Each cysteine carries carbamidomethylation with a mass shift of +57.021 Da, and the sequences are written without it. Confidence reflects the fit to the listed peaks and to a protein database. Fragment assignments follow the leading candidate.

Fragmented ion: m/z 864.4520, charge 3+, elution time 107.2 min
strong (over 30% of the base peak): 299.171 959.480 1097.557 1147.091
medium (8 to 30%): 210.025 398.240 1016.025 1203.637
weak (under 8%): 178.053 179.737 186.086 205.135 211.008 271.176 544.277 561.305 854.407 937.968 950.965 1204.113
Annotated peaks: 854.407 = y16²⁺ | 959.480 = y18²⁺ | 1016.025 = y19²⁺ | 1097.557 = y20²⁺ | 1147.091 = y21²⁺ | 1203.637 = y22²⁺ | 186.086 = b2 | 299.171 = b3 | 398.240 = b4 | 561.305 = b5 | 950.965 = y18-NH3²⁺ | 544.277 = b5-NH3 | 271.176 = a3
ID: NALVYIPITTNRGSCGALNSNTVR, fairly confident
Modified residues: only the fixed ones
Elemental formula: C109H183N35O36S
Calculated mass: 2590.3286 Da
Precursor error: +2.2 ppm
Matched intensity: 86%
Backbone bonds with an ion: 6 of 23
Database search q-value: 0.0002
Protein: Putative ATP synthase F1 subunit gamma protein (C3747_80g9, A0A2V2WL20)
Species: Trypanosoma cruzi
Neutral mass: 2590.334 Da
Order not shown by the fragments: N1-A2, P7-I8, T9-R24

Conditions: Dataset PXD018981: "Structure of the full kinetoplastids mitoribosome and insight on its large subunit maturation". Species listed for the study: Leishmania tarentolae and Trypanosoma cruzi cruzi. The sample was digested using trypsin. Spectra were acquired on Q Exactive.